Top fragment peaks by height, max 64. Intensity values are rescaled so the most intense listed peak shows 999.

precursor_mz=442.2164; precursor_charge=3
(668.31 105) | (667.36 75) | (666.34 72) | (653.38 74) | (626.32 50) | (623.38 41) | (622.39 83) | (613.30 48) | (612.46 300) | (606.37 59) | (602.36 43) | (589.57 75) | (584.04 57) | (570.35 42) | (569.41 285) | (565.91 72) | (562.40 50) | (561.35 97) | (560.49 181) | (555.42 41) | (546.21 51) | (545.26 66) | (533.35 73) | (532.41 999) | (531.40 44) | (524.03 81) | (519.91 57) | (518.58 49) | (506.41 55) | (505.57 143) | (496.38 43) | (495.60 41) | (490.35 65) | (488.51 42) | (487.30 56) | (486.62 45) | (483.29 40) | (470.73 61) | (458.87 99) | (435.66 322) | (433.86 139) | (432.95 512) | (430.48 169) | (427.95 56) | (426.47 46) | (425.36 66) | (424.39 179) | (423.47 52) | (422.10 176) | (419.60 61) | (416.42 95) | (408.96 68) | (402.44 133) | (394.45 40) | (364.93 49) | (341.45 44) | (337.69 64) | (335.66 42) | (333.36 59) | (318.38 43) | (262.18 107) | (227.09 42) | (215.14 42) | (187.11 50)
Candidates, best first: {"TC[+57.0215]FLHQYIDK": 0.99}
Modifications: carbamidomethylation on C2
Formula: C60H89N15O17S
Theoretical neutral mass: 1323.6282 Da
Intensity explained: 26%
Backbone bonds with an ion: 4 of 9
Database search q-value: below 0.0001
Order taken from the database: C2-F3, Q6-K10
Peak labels: 262.18 -> y2 or b2 | 402.44 -> y6²⁺ | 458.87 -> y7²⁺ | 532.41 -> y8²⁺ or b8²⁺ | 612.46 -> y9²⁺ | 666.34 -> y5

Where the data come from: The analysed material came from Magallana gigas. The sample: material: gill mitochondria; extract: phosphoprotein-enriched mitochondrial proteins. Cleavage enzyme: trypsin. MS2 resolution: low (0.5 m/z tolerance).